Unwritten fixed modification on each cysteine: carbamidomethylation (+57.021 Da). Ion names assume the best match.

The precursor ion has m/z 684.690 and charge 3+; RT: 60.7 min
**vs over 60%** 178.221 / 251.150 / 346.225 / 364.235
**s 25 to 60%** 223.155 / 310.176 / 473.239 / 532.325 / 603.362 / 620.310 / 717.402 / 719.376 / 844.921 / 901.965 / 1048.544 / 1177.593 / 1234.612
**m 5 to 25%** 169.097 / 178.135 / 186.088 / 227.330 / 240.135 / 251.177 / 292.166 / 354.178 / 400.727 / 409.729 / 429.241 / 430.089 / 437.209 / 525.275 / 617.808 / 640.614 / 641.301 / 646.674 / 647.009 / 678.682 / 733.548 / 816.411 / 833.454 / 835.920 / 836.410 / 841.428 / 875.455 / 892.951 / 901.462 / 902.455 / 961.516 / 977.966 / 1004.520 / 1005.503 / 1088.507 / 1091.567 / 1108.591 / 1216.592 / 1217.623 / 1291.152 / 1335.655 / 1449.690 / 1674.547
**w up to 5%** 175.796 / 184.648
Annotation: {"310.176": "y2 +YK", "473.239": "y3 +Y", "620.310": "y4 +F", "719.376": "y5 +V", "961.516": "y6 +K[GG]", "1048.544": "y7 +S", "1177.593": "y8 +E", "1234.612": "y9 +G", "617.808": "y9^2", "1335.655": "y10 +T", "1449.690": "y11 +N", "844.921": "y14^2 +PAA", "901.462": "y15^2 +I", "251.150": "b2 +HL", "364.235": "b3 +I", "532.325": "b5 +PA", "603.362": "b6 +A", "717.402": "b7 +N", "409.729": "b8^2 +T", "1004.520": "b10 +GE", "292.166": "y2-18", "1216.592": "y9-18", "835.920": "y14-18^2", "836.410": "y14-17^2", "892.951": "y15-17^2", "346.225": "b3-18", "400.727": "b8-18^2", "429.241": "b9-18^2", "223.155": "a2", "678.682": "prec-18^3", "169.097": "int(PA)", "186.088": "int(AN)", "240.135": "int(PAA)", "354.178": "int(PAAN)", "901.965": "y15^2+i"}
Best hit: HLIPAANTGESK[GG]VFYYK, probability 0.99
Modifications: a diglycine remnant of ubiquitin on K12 | Molecular formula: C95H142N24O27 | Calculated mass: 2051.0476 Da | Matched intensity: 78% | From protein: 14-3-3 protein epsilon (YWHAE, P62258) | Position in protein: 107-123 | Residues the ladder does not order: H1-L2, P4-A5, Y16-K17

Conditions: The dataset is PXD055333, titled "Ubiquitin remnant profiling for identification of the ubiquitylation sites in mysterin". The biological material was derived from Homo sapiens. Conditions of this sample: strain: HEK293T; material: cells; extract: K-ε-GG ubiquitin remnant peptide enrichment. The protease here was trypsin. Mass spectrometer Orbitrap Fusion Lumos, fragmentation HCD.